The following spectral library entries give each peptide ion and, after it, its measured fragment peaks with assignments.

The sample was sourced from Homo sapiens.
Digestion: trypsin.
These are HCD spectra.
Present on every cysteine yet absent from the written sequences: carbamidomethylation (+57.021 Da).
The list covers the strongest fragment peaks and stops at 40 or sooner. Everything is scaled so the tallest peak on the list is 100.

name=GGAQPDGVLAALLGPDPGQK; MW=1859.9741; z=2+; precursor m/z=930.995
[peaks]
101.071; 12 [imm Q]
120.081; 5
129.102; 7 [y1-H2O]
136.075; 6
141.066; 17
147.112; 7 [y1]
186.087; 49 [b3]
200.103; 27 [internal AQ]
203.113; 43
257.124; 5 [internal GAQ]
270.107; 6 [internal PDG]
283.139; 5 [internal PGQ]
286.151; 6 [a4]
287.134; 5
314.145; 31 [b4]
341.181; 8
369.176; 13 [internal PDGV]
429.245; 100 [y4]
480.206; 5
482.259; 8 [internal PDGVL]
553.298; 7 [internal PDGVLA]
624.334; 8
641.324; 18 [y6]
664.301; 7 [b8-H2O]
682.313; 14 [b8]
698.345; 61 [y7]
737.419; 8
774.423; 13 [y16++]
795.396; 8 [b9]
811.430; 24 [y8]
850.499; 8
924.512; 17 [y9]
937.471; 5 [b11]
995.549; 20 [y10]
1050.553; 5 [b12]
1066.586; 24 [y11]
1119.601; 7
1179.670; 29 [y12]
1335.758; 5 [y14]
1547.839; 40 [y16]
END
Confidence: secure

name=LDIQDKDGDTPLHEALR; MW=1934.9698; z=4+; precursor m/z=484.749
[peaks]
110.072; 24 [imm H]
120.081; 32
129.102; 20
136.076; 13
175.119; 20 [y1]
183.113; 28
185.165; 47
201.123; 51 [a2]
213.160; 33
228.134; 88
229.119; 26 [b2]
313.174; 35 [y5++]
327.203; 32
329.192; 18
359.239; 17 [y3]
379.216; 35
395.263; 20
418.242; 25 [y7++]
428.264; 15
468.767; 44 [y8++]
488.282; 35 [y4]
526.259; 16
526.592; 42 [b14+++]
529.310; 92
532.269; 14 [y14+++]
569.960; 33 [y15+++]
608.300; 39 [y16+++]
610.355; 56
612.311; 15 [y11++]
612.806; 16
625.339; 44 [y5]
642.393; 100
676.353; 13 [y12++]
733.871; 16 [y13++]
741.461; 70
757.423; 48
789.389; 13 [b14++]
835.476; 23 [y7]
855.509; 18
887.374; 13
END
Confidence: secure

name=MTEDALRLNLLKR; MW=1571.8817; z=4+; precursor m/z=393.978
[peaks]
112.076; 5
129.103; 7
140.071; 12
159.077; 3 [internal DA-CO]
160.079; 15
168.066; 9
175.119; 31 [y1]
185.092; 9
187.072; 3 [internal DA]
203.103; 31 [internal TE-CO]
205.101; 5 [a2]
213.087; 8 [internal TE-H2O]
231.098; 12 [internal TE]
303.215; 12 [y2]
305.992; 3
346.125; 4 [internal TED]
366.249; 5 [y9+++]
404.592; 4 [y10+++]
416.299; 11 [y3]
441.602; 11
448.296; 4 [y7-NH3++]
456.810; 9 [y7++]
504.837; 6 [y8-NH3++]
513.352; 22 [y8++]
529.382; 6 [y4]
540.359; 6 [y9-NH3++]
548.870; 56 [y9++]
567.291; 5
597.871; 11 [y10-NH3++]
606.384; 100 [y10++]
643.428; 5 [y5]
661.896; 4 [y11-H2O++]
662.399; 9
670.905; 24 [y11++]
683.381; 3
756.508; 6 [y6]
794.412; 5
909.553; 4
922.617; 4
1037.649; 10
END
Confidence: secure